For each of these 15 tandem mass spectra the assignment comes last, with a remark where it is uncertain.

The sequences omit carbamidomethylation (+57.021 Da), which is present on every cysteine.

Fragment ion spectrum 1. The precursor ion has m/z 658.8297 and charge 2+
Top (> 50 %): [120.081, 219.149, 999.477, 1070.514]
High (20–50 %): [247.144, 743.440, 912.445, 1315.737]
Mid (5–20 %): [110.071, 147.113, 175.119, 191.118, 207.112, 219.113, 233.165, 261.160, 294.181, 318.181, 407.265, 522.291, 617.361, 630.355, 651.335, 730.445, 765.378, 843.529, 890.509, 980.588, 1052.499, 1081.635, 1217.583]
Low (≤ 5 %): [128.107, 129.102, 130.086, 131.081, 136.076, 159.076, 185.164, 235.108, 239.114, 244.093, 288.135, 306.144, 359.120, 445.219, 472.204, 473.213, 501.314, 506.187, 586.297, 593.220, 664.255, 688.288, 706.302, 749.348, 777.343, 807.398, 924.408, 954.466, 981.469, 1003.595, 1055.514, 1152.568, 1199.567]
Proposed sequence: VFASFNEDLFK
Match probability: 99%
PTMs: none
Elemental formula: C63H89N13O18
Theoretical neutral mass: 1315.6449 Da
Precursor mass error: -0.0 ppm
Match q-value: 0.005
Annotation: 147.113 [y1] | 294.181 [y2] | 407.265 [y3] | 522.291 [y4] | 651.335 [y5] | 765.378 [y6] | 912.445 [y7] | 999.477 [y8] | 1070.514 [y9] | 1217.583 [y10] | 247.144 [b2] | 318.181 [b3] | 129.102 [y1-H2O] | 130.086 [y1-NH3] | 981.469 [y8-H2O] | 1052.499 [y9-H2O] | 1199.567 [y10-H2O] | 219.149 [a2] | 131.081 [internal AS-CO] | 159.076 [internal AS] | 191.118 [internal FA-CO] | 207.112 [internal SF-CO] | 219.113 [internal FA] | 233.165 [internal LF-CO] | 235.108 [internal SF] | 244.093 [internal NE] | 261.160 [internal LF] | 288.135 [internal FAS-H2O] | 306.144 [internal FAS] | 359.120 [internal NED] | 472.204 [internal NEDL] | 506.187 [internal FNED] | 120.081 [Imm-F]

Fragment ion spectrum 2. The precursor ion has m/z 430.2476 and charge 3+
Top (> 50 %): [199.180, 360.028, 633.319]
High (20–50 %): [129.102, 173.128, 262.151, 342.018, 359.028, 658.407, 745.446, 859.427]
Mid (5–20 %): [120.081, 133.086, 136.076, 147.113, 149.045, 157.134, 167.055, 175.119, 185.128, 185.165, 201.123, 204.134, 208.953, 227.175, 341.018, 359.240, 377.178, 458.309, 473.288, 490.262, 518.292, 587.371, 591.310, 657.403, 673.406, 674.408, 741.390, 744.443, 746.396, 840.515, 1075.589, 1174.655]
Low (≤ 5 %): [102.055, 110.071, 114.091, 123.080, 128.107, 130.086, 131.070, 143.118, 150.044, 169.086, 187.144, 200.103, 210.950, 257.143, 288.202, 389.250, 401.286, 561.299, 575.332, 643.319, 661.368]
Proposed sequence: unassigned

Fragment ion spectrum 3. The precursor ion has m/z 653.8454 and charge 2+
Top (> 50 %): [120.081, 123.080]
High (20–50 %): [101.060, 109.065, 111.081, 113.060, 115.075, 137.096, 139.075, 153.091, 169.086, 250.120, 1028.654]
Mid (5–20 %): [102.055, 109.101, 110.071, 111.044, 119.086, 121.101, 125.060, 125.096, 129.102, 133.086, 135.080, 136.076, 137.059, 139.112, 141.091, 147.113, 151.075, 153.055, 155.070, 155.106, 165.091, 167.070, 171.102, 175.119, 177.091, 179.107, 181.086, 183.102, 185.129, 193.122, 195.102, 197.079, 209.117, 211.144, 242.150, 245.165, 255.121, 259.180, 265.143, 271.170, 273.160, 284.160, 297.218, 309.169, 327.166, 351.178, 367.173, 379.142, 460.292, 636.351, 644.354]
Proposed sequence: no peptide assigned

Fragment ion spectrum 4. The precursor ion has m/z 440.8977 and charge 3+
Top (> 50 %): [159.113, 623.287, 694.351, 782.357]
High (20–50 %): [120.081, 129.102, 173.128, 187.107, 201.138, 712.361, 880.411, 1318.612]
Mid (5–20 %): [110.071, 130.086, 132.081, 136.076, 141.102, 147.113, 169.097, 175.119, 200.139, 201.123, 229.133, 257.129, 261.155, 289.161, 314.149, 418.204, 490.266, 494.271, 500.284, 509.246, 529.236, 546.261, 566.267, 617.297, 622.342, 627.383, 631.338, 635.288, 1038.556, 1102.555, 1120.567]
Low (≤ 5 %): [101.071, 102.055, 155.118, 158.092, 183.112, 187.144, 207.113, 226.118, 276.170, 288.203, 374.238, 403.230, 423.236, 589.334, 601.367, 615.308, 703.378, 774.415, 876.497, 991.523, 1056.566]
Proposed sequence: SIEDKM(+15.99)NLLNK
Match probability: 90%
PTMs: oxidation on M6
Elemental formula: C55H97N15O20S
Theoretical neutral mass: 1319.6755 Da
Precursor mass error: -3.2 ppm
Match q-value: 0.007
Annotation: 147.113 [y1] | 261.155 [y2] | 374.238 [y3] | 601.367 [y5] | 876.497 [y7] | 991.523 [y8] | 1120.567 [y9] | 201.123 [b2] | 129.102 [y1-H2O] | 130.086 [y1-NH3] | 1056.566 [y9-CH4SO] | 1102.555 [y9-H2O] | 183.112 [b2-H2O] | 173.128 [a2] | 102.055 [Imm-E]

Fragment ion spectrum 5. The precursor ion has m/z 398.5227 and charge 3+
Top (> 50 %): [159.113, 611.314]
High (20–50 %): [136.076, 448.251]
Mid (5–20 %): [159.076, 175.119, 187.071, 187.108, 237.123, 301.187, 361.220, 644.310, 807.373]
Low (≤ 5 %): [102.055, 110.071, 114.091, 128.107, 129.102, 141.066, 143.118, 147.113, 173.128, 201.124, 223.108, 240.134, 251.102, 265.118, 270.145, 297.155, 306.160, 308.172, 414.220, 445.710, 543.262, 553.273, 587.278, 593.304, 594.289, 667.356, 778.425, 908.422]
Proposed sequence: unidentified

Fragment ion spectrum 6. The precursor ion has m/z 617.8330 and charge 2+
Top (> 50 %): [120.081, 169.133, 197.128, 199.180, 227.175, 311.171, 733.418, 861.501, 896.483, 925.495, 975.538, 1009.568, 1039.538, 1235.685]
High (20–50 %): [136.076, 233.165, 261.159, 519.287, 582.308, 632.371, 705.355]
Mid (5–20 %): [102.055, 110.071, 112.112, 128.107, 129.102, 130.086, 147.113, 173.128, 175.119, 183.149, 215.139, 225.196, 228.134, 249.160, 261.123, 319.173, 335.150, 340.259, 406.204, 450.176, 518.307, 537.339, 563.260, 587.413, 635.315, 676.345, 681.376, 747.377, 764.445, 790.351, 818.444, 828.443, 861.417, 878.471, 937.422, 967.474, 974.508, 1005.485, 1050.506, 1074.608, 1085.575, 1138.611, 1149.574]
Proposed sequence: LFLNALIDCR
Match probability: 90%
PTMs: only the fixed ones
Elemental formula: C55H91N15O15S
Theoretical neutral mass: 1233.6540 Da
Precursor mass error: -2.0 ppm
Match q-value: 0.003
Annotation: 175.119 [y1] | 335.150 [y2] | 450.176 [y3] | 563.260 [y4] | 676.345 [y5] | 747.377 [y6] | 861.417 [y7] | 974.508 [y8] | 261.159 [b2] | 233.165 [a2] | 120.081 [Imm-F]

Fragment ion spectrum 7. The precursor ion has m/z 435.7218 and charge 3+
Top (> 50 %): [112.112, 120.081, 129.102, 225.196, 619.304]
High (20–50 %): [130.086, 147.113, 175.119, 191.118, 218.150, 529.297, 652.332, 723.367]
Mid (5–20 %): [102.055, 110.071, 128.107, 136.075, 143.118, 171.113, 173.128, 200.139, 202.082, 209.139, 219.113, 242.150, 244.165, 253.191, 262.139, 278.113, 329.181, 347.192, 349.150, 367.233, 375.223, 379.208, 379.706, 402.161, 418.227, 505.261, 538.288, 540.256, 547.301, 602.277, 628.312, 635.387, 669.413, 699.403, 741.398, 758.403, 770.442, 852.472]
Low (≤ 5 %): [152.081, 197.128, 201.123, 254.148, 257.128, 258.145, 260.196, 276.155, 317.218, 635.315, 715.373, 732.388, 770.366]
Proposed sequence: no confident match

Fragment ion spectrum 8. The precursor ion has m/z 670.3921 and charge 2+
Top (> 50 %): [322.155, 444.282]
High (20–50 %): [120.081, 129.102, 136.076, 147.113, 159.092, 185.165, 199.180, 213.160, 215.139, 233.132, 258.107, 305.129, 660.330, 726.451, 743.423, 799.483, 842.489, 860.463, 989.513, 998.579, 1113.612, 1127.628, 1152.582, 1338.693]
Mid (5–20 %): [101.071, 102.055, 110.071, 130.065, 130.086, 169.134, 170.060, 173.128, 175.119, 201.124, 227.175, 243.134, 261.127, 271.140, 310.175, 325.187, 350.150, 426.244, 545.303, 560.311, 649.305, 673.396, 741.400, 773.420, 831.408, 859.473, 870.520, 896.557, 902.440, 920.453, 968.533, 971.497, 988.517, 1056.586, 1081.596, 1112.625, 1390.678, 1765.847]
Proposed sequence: LVACGLPLEVLR
Match probability: 85%
Alternatives: none of these - 15%
PTMs: only the fixed ones
Elemental formula: C60H106N16O16S
Theoretical neutral mass: 1338.7693 Da
Precursor mass error: +0.2 ppm
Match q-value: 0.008
Annotation: 175.119 [y1] | 726.451 [y6] | 896.557 [y8] | 1056.586 [y9] | 1127.628 [y10] | 213.160 [b2] | 185.165 [a2] | 102.055 [Imm-E]

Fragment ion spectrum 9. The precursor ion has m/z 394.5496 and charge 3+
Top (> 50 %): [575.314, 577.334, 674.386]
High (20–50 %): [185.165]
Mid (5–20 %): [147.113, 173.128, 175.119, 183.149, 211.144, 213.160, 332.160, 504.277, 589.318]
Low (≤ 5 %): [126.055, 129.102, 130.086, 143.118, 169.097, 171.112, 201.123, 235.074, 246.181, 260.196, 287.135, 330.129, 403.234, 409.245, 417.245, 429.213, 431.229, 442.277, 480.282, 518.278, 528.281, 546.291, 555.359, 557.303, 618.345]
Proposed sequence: unknown

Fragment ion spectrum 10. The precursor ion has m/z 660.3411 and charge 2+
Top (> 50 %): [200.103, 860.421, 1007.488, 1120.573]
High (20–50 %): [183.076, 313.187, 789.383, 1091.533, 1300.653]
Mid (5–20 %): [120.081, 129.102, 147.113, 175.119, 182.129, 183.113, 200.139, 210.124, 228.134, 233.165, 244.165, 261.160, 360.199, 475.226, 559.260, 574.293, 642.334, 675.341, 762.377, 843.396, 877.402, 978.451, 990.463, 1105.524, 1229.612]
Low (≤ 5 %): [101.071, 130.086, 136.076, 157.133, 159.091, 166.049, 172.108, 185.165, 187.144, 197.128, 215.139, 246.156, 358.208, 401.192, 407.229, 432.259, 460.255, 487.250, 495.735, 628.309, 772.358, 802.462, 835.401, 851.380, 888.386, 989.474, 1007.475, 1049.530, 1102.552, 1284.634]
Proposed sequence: AQIFANTVDNAR
Match probability: 99%
PTMs: none
Elemental formula: C56H90N18O19
Theoretical neutral mass: 1318.6630 Da
Precursor mass error: +3.5 ppm
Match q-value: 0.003
Annotation: 175.119 [y1] | 246.156 [y2] | 360.199 [y3] | 475.226 [y4] | 574.293 [y5] | 675.341 [y6] | 789.383 [y7] | 860.421 [y8] | 1007.488 [y9] | 1120.573 [y10] | 200.103 [b2] | 313.187 [b3] | 460.255 [b4] | 772.358 [y7-NH3] | 843.396 [y8-NH3] | 989.474 [y9-H2O] | 990.463 [y9-NH3] | 495.735 [y9-NH3^2] | 183.076 [b2-NH3] | 628.309 [b6-NH3] | 172.108 [a2] | 432.259 [a4] | 233.165 [internal IF-CO] | 261.160 [internal IF] | 101.071 [Imm-Q] | 120.081 [Imm-F]

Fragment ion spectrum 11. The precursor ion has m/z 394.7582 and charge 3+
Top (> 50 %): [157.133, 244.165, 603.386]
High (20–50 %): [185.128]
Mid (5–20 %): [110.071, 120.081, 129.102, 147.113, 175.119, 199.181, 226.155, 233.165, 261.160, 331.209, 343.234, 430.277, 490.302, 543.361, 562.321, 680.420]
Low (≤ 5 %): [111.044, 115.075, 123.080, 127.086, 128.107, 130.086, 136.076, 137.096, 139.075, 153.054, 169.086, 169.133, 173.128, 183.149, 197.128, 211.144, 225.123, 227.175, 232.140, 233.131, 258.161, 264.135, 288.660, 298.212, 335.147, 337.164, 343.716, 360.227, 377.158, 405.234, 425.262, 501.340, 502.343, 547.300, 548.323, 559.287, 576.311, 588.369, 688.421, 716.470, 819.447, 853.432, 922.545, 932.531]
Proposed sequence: no peptide assigned

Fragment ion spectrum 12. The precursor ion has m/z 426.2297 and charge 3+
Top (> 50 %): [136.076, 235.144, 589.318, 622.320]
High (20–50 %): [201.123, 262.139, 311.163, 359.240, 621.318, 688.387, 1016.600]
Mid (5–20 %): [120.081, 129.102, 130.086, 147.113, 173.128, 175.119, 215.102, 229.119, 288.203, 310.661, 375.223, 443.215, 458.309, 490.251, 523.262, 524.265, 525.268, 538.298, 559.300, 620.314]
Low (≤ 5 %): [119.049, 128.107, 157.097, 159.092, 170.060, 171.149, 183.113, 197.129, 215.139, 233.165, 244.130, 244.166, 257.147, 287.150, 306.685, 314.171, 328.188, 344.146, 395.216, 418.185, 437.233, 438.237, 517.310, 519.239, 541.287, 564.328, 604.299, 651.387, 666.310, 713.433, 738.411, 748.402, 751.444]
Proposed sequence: no confident match

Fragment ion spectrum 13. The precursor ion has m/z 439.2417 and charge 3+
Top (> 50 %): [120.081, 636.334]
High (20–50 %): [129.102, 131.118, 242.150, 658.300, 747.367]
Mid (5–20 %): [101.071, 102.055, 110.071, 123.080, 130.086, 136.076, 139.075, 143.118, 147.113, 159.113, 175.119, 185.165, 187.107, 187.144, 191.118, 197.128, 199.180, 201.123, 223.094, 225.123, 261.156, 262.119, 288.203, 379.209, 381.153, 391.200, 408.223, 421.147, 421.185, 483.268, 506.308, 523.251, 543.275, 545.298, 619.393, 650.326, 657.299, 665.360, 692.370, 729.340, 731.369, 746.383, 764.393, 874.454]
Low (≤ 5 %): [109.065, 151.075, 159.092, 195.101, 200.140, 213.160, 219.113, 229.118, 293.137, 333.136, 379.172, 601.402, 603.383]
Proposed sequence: unassigned

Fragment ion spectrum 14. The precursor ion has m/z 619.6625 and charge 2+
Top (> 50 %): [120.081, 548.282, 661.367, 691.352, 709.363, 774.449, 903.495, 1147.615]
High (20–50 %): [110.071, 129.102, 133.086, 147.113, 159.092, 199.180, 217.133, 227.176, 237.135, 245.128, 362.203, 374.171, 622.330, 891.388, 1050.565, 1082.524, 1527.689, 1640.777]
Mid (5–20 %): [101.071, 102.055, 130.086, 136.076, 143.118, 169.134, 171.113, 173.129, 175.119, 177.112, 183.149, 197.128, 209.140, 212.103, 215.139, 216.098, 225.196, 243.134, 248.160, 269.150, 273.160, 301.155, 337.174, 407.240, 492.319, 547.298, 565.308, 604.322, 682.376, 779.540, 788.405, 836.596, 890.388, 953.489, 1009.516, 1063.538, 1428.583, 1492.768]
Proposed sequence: no peptide assigned

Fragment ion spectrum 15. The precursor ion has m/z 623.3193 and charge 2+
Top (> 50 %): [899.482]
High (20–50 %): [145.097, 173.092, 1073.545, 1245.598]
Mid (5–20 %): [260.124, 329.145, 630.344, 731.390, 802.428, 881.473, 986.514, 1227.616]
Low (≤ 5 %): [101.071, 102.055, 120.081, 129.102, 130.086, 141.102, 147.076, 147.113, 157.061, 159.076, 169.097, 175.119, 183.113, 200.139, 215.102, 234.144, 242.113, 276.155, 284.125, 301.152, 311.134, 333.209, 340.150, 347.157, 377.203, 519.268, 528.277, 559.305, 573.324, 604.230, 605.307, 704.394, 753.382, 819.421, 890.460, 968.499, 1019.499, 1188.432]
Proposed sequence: unknown

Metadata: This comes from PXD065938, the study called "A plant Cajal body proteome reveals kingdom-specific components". Sample: Nicotiana benthamiana. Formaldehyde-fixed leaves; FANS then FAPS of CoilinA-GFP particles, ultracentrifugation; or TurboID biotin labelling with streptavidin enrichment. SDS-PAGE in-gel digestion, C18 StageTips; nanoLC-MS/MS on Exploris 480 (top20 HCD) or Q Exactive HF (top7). Protease for the digest: trypsin. Fragments with a clear isotope pattern were recalculated as singly charged ions.